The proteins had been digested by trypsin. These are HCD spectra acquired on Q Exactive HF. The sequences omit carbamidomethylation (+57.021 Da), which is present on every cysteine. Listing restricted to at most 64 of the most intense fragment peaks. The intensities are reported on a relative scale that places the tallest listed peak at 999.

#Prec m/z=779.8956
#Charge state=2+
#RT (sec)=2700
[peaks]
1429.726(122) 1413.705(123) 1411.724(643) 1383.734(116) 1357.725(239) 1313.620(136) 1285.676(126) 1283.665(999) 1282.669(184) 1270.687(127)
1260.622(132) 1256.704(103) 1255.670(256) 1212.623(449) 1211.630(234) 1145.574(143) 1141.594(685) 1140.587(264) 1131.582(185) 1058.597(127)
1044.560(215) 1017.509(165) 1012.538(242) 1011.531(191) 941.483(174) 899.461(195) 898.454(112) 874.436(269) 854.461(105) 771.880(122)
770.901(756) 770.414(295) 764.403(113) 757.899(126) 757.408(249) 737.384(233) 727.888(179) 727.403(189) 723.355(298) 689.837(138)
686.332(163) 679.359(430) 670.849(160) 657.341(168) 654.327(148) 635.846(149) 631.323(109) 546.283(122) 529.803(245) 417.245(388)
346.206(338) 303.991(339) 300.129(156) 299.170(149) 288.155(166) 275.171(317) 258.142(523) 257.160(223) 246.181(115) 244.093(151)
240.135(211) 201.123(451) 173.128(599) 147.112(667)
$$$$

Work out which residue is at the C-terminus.
Lysine (K).

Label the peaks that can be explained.
147.11 y1 +K; 246.18 y2 +V; 737.38 y6; 874.44 y7 +H; 1044.56 y9 +GL; 1131.58 y10 +S; 1260.62 y11 +E; 723.36 y13^2+ +GQ; 299.17 b3 +LGQ; 1313.62 b12; 686.33 y12-NH3^2+; 770.90 precursor-H2O^2+

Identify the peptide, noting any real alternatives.
LGQESGLHSFEQVK (confidence 99%)
Probable second peptide in the scan: TVSPDRLELEAAQK/2 at m/z 778.92, with 201.12 b2; 275.17 y2; 288.16 b3; 346.21 y3; 417.25 y4; 1140.59 b10; 1211.63 b11; 1282.67 b12